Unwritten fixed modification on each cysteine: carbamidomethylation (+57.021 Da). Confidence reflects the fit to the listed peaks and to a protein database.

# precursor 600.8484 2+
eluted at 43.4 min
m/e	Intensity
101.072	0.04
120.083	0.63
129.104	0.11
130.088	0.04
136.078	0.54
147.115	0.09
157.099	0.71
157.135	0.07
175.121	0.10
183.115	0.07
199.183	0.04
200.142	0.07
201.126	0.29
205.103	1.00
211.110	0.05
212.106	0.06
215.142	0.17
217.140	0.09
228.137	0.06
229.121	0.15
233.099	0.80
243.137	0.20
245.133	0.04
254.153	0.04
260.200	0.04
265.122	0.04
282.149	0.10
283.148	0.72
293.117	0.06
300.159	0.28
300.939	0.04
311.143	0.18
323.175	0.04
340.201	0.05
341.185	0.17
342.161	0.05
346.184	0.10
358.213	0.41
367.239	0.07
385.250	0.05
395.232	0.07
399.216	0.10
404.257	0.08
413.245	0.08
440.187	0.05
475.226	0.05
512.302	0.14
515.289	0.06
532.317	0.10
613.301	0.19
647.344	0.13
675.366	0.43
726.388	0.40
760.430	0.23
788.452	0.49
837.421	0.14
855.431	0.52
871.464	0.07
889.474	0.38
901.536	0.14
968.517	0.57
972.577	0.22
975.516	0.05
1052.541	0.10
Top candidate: EVAIIYISHR 99%
Modifications: none
Monoisotopic mass: 1199.6663 Da
Precursor error: +13.3 ppm
Bonds covered: 7 of 9
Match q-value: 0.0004
Species: Carnobacterium maltaromaticum
Measured neutral mass: 1199.682 Da
Residues whose order the peaks leave open: E1-V2, S8-H9
Assigned peaks: immonium Y 136.078, y1 175.121, a2 201.126, b2-H2O 211.110, b2 229.121, b3-H2O 282.149, b3 300.159, a4 385.250, b4-H2O 395.232, y3 399.216, b4 413.245, y4 512.302, y5 675.366, y6 788.452, y7 901.536, y8 972.577
Further peaks fit a co-eluting peptide: FYELDQGSIK, charge 2, m/z 600.31; its peaks: y1 147.115, y2 260.200, b2 311.143, y4 404.257, b3 440.187, y5 532.317, y6 647.344, y7 760.430, y8 889.474, y9 1052.541

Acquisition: Enzyme used for proteolysis: trypsin. MS2 spectra: HCD, acquired on Q Exactive HF-X.